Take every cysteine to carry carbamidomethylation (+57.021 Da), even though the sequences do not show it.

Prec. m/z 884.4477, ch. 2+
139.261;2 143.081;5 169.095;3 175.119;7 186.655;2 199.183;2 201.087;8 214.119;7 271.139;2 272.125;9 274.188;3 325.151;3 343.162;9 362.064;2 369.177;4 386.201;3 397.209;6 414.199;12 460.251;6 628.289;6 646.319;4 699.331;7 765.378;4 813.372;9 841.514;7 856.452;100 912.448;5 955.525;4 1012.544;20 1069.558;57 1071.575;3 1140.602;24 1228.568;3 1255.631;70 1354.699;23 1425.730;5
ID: AAAEAVDAGGVPLGEGEVR
Certainty: near certain
Modified residues: none
Mass error: +0.5 ppm
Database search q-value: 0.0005
Organism: Pseudomonas aeruginosa
Stretches of unproven order: P12-L13, G14-E15, G16-E17
Annotation: 856.45 [y8]; 1255.63 [y13]; 1069.56 [y11]; 1140.60 [y12]; 1354.70 [y14]; 1012.54 [y10]; 414.20 [b5]; 272.13 [internal AAE]; 813.37 [b10]; 343.16 [b4]; 201.09 [internal AE]; 175.12 [y1]; 699.33 [b8]; 214.12 [b3]; 628.29 [b7]; 397.21 [internal PLGE]; 460.25 [y4]; 143.08 [b2]; 1425.73 [y15]; 912.45 [b11]; 955.53 [y9]; 646.32 [y6]; 325.15 [b4-H2O]; 274.19 [y2]; 386.20 [y3-NH3]

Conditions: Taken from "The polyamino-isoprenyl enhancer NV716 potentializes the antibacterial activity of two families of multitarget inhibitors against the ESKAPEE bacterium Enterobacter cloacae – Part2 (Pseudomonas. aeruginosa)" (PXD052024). The analysed material came from Pseudomonas aeruginosa BWHPSA046. The sample: strain: PAO1; material: total cell lysate; extract: streptavidin enrichment of desthiobiotin-clicked proteins. The protein sample was treated with trypsin for digestion. The data come from Q Exactive Plus. Fragments with a clear isotope pattern were recalculated as singly charged ions.